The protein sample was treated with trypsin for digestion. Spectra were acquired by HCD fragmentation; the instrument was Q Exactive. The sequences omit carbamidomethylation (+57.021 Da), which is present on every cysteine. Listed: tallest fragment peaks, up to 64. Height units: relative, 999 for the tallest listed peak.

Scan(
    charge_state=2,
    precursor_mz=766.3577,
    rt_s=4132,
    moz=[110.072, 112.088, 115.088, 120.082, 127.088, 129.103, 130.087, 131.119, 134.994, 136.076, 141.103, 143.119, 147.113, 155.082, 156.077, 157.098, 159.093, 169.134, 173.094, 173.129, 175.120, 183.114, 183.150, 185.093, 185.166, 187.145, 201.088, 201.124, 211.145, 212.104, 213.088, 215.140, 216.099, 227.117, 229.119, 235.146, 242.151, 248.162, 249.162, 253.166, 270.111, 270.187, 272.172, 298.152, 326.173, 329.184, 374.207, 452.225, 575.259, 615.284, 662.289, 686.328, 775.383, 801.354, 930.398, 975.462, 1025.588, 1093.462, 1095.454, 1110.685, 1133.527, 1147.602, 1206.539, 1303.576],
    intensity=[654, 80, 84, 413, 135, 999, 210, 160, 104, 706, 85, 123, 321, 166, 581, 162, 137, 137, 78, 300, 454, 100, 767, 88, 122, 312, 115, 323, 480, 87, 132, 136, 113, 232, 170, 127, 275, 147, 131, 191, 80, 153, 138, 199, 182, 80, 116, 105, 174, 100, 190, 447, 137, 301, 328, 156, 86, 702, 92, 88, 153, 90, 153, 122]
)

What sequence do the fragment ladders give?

The precursor m/z of 766.3577 at charge 2+ translates to a neutral mass of 1530.701 Da.

For the y series, read from the C-terminus and start from water plus a proton (19.018):
y1 175.120: +156.102 = R
y3 452.225: +277.105 = a gap (could be N + Y, in either order)
y4 615.284: +163.059 = Y
y5 686.328: +71.044 = A
y6 801.354: +115.026 = D
y7 930.398: +129.044 = E
y8 1093.462: +163.064 = Y
y9 1206.539: +113.077 = L/I
y10 1303.576: +97.037 = P
Whole peptide (MH+) minus the last y ion: 228.13 = an unassigned stretch

The b series is read from the N-terminus and starts from a proton (1.007):
b2 229.119: +228.112 = a gap (could be D + L/I, or E + V, or M + P, in either order)
b3 326.173: +97.054 = P

Result: [gap 228.112]PLYEDAY[gap 277.105]R, incomplete where a mass is shown. L = Leu or Ile.

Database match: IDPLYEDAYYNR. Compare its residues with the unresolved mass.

Gap 228.112 -> ID (228.111)
Gap 277.105 -> YN (277.106)
Peptide mass: 1530.699 Da (calculated).

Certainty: 99%
Ions assigned:
m/z 112.088: imm R-NH3
m/z 136.076: imm Y
m/z 175.120: y1
m/z 201.124: a2
m/z 229.119: b2
m/z 326.173: b3
m/z 374.207: internal PLY
m/z 452.225: y3
m/z 615.284: y4
m/z 686.328: y5
m/z 801.354: y6
m/z 930.398: y7
m/z 1093.462: y8
m/z 1206.539: y9
m/z 1303.576: y10